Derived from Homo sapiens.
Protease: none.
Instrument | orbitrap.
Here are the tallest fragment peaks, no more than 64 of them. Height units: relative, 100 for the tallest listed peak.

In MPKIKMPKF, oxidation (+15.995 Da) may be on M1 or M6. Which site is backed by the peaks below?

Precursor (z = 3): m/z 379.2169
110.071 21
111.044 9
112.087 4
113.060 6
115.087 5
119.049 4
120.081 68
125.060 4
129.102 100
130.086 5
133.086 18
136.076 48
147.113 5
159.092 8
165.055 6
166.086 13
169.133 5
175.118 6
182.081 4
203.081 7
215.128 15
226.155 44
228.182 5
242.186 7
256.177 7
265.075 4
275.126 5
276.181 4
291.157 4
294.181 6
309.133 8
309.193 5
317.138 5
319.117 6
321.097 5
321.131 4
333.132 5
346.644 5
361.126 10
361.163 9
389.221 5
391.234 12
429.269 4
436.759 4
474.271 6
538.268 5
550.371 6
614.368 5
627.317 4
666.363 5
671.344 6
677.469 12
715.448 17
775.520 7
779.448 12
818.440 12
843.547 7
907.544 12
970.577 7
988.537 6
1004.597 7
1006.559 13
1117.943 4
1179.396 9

The site is M6, and the peptide is written MPKIKM(+15.99)PKF. M6 fits y6 at 779.448, y7 at 907.544 and y8 at 1004.597; the alternative, M1, fails to.

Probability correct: 0.99
Ions assigned: 120.081 (immonium F); 715.448 (y6-CH4SO); 166.086 (y1); 779.448 (y6); 391.234 (y3); 907.544 (y7); 843.547 (y7-CH4SO); 1004.597 (y8); 474.271 (y4-CH4SO); 294.181 (y2); 666.363 (y5); 614.368 (internal PKIKM(+15.99)); 389.221 (internal IKM(+15.99)); 538.268 (y4)